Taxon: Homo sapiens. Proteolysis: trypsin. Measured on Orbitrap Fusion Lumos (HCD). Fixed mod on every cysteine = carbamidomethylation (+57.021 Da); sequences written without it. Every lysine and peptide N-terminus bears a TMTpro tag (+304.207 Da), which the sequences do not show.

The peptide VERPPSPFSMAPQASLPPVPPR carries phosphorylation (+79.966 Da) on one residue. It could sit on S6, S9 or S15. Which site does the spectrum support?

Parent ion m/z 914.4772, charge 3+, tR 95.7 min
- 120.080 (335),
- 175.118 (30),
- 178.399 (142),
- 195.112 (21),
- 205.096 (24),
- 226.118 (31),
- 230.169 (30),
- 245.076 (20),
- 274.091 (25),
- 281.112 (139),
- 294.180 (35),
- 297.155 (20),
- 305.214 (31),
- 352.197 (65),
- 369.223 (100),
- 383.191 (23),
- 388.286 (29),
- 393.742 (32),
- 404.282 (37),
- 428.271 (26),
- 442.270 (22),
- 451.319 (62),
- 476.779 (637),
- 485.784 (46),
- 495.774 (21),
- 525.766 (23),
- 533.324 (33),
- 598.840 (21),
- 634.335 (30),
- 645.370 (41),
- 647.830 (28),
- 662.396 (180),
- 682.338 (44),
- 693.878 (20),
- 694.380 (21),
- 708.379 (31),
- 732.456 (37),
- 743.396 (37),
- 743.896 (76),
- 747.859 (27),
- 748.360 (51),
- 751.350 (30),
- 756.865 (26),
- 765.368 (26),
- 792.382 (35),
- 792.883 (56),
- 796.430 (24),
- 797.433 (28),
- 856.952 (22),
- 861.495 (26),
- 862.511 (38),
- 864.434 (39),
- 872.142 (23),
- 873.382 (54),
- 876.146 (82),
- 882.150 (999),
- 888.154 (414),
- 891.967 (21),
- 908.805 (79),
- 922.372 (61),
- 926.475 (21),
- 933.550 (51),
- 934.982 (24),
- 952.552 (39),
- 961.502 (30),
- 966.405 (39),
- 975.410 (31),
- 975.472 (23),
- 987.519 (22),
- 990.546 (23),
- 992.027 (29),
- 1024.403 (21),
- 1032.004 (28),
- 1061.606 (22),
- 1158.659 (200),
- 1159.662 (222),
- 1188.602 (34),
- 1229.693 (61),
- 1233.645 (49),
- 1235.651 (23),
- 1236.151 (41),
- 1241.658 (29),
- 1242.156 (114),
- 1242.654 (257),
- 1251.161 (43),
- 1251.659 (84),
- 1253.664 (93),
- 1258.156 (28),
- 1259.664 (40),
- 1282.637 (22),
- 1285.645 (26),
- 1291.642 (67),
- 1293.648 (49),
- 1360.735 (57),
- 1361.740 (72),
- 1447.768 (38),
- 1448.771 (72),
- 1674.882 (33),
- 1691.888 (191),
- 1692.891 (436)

The answer is S6, corresponding to VERPPS[Phospho]PFSMAPQASLPPVPPR. Judged by b8²⁺ at 647.830, y14 at 1447.768 and y16 at 1691.888, the fit is to S6 and not to S9. y11 at 1158.659, y12 at 1229.693 and y16 at 1691.888 can be matched with the modification on S6, but not with it on S15.

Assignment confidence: 99%
Peak assignments:
476.779 b6-H3PO4²⁺
120.080 imm F
1159.662 y11 M+1
1158.659 y11
1691.888 y16
662.396 y6
369.223 y3
908.805 p-NH3³⁺
1361.740 y13 M+1
352.197 y3-NH3
1229.693 y12
1360.735 y13
792.883 b11²⁺ M+1
933.550 y9
682.338 b9-H2O²⁺
645.370 y6-NH3
952.552 b6-H3PO4
1447.768 y14
862.511 y8
743.396 b11-H3PO4²⁺
404.282 b1
294.180 internal-PPV
792.382 b11²⁺
533.324 b2
393.742 b4²⁺
305.214 whole tag
175.118 y1
1032.004 b16-NH3²⁺
647.830 b8²⁺
747.859 b10-H2O²⁺
756.865 b10²⁺
934.982 b15-H3PO4²⁺
525.766 b6²⁺
1061.606 y10
442.270 b5²⁺
598.840 b8-H3PO4²⁺
297.155 internal-APQ